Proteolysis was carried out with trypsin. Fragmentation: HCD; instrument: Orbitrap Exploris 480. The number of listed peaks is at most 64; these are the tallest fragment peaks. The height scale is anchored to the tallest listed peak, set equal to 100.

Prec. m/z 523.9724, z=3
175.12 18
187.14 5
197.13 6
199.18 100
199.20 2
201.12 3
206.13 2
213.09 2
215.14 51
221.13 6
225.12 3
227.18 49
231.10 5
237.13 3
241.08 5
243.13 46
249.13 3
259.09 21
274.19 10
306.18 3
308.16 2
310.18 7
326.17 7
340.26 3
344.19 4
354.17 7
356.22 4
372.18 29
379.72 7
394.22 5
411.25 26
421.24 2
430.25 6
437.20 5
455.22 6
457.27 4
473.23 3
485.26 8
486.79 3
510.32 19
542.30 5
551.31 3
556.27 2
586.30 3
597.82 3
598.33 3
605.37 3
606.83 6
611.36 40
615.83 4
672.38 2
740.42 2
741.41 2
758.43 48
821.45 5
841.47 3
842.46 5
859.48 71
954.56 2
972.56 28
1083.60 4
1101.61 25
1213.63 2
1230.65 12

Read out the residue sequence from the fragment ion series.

Neutral precursor mass: 1568.895 Da, from m/z 523.9724 at charge 3+.

Reading from the C-terminal end, the y series starts at water plus a proton (19.018):
y1 175.12: +156.10 = R
y2 274.19: +99.07 = V
y3 411.25: +137.06 = H
y4 510.32: +99.07 = V
y5 611.36: +101.04 = T
y6 758.43: +147.07 = F
y7 859.48: +101.05 = T
y8 972.56: +113.08 = L/I
y9 1101.61: +129.05 = E
y10 1230.65: +129.04 = E
From the final y ion to the whole peptide (MH+): 339.25 = residues not identified by this step

b ladder (N-terminus first), start = proton (1.007):
b2 227.18: +226.17 = perhaps L/I + L/I
b3 340.26: +113.08 = L/I

The steps fix <gap 226.17>LEELTFTVHVR, where a mass stands for residues that they leave open. Any L could be I.

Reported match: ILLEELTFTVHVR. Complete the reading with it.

IL accounts for the 226.17 gap (calc. 226.168).
Total: 1568.893 Da calculated, 1568.895 Da from the precursor.

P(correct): 0.99
Peak identities: y1 = 175.12, y2 = 274.19, y3 = 411.25, y3 2+ = 206.13, y4 = 510.32, y5 = 611.36, y5 2+ = 306.18, y6 = 758.43, y6 2+ = 379.72, y7 = 859.48, y7 2+ = 430.25, y8 = 972.56, y8 2+ = 486.79, y9 = 1101.61, y9 2+ = 551.31, y10 = 1230.65, y10 2+ = 615.83, y11 2+ = 672.38, b2 = 227.18, b3 = 340.26, y3-NH3 = 394.22, y6-H2O = 740.42, y6-NH3 = 741.41, y7-H2O = 841.47, y7-NH3 = 842.46, y7-H2O 2+ = 421.24, y8-H2O = 954.56, y9-H2O = 1083.60, y9-H2O 2+ = 542.30, y10-NH3 = 1213.63, y10-H2O 2+ = 606.83, a2 = 199.18, LT-CO internal = 187.14, LT-H2O internal = 197.13, TV internal = 201.12, LT internal = 215.14, TF-CO internal = 221.13, LE-H2O internal = 225.12, EE-CO internal = 231.10, VH internal = 237.13, EE-H2O internal = 241.08, LE internal = 243.13, TF internal = 249.13, EE internal = 259.09, ELT-H2O internal = 326.17, ELT internal = 344.19, LEE-H2O internal = 354.17, LLE internal = 356.22, LEE internal = 372.18, LLEE internal = 485.26